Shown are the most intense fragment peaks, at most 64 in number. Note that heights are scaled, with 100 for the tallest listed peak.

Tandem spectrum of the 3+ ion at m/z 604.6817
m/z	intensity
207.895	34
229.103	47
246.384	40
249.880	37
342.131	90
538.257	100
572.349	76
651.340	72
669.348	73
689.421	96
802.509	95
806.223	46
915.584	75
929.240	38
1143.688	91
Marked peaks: 538.26 [b5-H2O+], 689.42 [y6+], 802.51 [y7+], 1143.69 [y10+], 342.13 [b3+], 572.35 [y10++], 915.58 [y8+], 669.35 [b6+], 651.34 [b6-H2O+], 229.10 [internal PM]
Match: PDEITIPMILETLKAK (90%)
Elemental formula: C82H142N18O25S | Monoisotopic mass: 1811.0114 Da | Precursor mass error: +6.5 ppm | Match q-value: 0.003 | Protein: Adenylate kinase (adk, A0A4P6I2T3) | Specificity: one end was not made by the enzyme | Residues whose order the peaks leave open: P1-E3, I4-I6, P7-M8, E11-K16

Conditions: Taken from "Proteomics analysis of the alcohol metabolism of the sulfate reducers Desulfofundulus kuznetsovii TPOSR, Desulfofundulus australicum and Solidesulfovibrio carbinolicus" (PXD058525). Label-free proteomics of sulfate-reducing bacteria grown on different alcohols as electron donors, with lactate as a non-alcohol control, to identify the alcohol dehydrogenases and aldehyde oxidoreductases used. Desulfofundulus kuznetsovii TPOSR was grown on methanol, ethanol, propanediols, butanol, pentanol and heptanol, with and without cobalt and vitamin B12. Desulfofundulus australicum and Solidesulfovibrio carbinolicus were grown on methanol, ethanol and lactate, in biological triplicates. Experimental condition: material: cells; genotype: wild type; treatment: electron donor: ethanol; dose: 20 mM; medium: sulfate basal medium with cobalt and vitamin B12; time: mid-exponential phase. Digestion enzyme: trypsin. Instrument = Orbitrap Exploris 480; fragmentation = HCD.